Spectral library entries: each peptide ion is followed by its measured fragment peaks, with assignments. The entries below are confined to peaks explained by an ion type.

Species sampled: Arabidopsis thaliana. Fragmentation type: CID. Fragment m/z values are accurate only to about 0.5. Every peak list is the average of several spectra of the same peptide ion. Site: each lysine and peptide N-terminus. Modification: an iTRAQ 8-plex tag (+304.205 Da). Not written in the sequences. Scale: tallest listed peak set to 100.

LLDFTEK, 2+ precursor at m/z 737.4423
[451.39,48] [y1]  [646.43,100] [b3]  [681.51,16] [y3]  [728.34,33] [precursor-H2O++]  [810.48,7] [y4-H2O]
[828.54,71] [y4]  [829.49,23] [y4 13C]  [876.44,6] [b5-H2O]  [877.50,2] [b5-H2O 13C]  [894.66,5] [b5]
[925.63,2] [y5-H2O]  [1005.54,7] [b6-H2O]  [1023.66,29] [b6]  [1024.58,12] [b6 13C]  [1056.67,69] [y6]
[1057.66,25] [y6 13C]
Confidence: secure